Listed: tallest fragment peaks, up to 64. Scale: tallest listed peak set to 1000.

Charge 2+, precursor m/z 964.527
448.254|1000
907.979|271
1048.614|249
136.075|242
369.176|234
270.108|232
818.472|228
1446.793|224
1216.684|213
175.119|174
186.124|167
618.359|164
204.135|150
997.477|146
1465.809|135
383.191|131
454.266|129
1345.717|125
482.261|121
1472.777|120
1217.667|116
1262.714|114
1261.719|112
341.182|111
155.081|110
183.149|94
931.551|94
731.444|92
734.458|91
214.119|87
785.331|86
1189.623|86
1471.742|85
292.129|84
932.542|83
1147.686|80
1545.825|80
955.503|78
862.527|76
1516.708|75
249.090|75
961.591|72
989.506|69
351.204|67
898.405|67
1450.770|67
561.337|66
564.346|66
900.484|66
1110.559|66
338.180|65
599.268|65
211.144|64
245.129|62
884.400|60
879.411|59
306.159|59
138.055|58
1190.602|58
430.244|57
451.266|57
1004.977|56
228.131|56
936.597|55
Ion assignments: 204.135 [y(2)]; 351.204 [y(3)]; 448.254 [y(4)]; 561.337 [y(5)]; 618.359 [y(6)]; 731.444 [y(7)]; 818.472 [y(8)]; 931.551 [y(9)]; 1216.684 [y(12)]; 1345.717 [y(13)]; 1446.793 [y(14)]; 1545.825 [y(15)]; 907.979 [y(18)^2]; 211.144 [b(2)]; 383.191 [b(4)]; 482.261 [b(5)]; 898.405 [b(9)]; 997.477 [b(10)]; 1110.559 [b(11)]; 186.124 [y(2)-18]; 430.244 [y(4)-18]; 183.149 [a(2)]; 454.266 [a(5)]; 955.503 [parent-18^2]; 155.081 [internal PG]; 245.129 [internal PF]; 270.108 [internal PGD]; 369.176 [internal PGDV]; 599.268 [internal PGDVTE]
Top hit: LPGDVTEGEVISLGLPFGK 0.99
Modified residues: none
Molecular formula: C88H142N20O28
Calculated monoisotopic mass: 1927.0302 Da
Bond coverage: 15 of 18
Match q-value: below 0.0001
Source protein: Polypyrimidine tract-binding protein 1 (PTBP1, Q8WN55)
Taxon: Bos taurus
Order not fixed by the main ion series: G3-D4, G8-E9, G18-K19

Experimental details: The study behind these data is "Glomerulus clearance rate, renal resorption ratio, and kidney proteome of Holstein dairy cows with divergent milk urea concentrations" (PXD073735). The material is from Bos taurus. Sample details: strain: German Holstein; material: kidney cortex and medulla; medium: total mixed ration, 15% crude protein. The protease here was trypsin. Instrument = Q Exactive HF.